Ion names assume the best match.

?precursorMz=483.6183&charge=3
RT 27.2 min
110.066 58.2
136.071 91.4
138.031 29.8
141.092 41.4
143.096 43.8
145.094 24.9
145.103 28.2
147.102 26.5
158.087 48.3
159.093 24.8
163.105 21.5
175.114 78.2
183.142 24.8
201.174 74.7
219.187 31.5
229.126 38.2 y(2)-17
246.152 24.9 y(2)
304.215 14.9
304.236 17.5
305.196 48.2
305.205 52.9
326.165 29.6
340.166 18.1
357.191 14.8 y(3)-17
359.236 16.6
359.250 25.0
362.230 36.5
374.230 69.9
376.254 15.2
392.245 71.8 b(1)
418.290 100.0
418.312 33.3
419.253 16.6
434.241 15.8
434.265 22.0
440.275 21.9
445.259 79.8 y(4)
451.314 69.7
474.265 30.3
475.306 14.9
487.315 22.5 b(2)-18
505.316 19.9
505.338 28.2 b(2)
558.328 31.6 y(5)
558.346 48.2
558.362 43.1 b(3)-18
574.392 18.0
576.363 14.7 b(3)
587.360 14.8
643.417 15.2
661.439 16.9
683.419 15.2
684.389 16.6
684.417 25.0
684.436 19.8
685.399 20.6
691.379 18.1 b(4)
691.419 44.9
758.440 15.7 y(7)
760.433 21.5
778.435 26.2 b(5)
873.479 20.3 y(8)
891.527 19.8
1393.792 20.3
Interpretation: [iTRAQ8plex]-SLADSLLAQAR
Confidence: high, 99%
Other possibilities: none found
Molecular formula: C55[13C]7H109N18[15N]O20 | Calculated mass: 1447.8301 Da | Precursor error: +2.0 ppm | Cleavages seen: 8 of 10 | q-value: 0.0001

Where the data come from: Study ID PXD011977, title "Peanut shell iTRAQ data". The analysed material came from Arachis hypogaea. Enzymatic digestion was performed using trypsin. Instrument = TripleTOF 5600.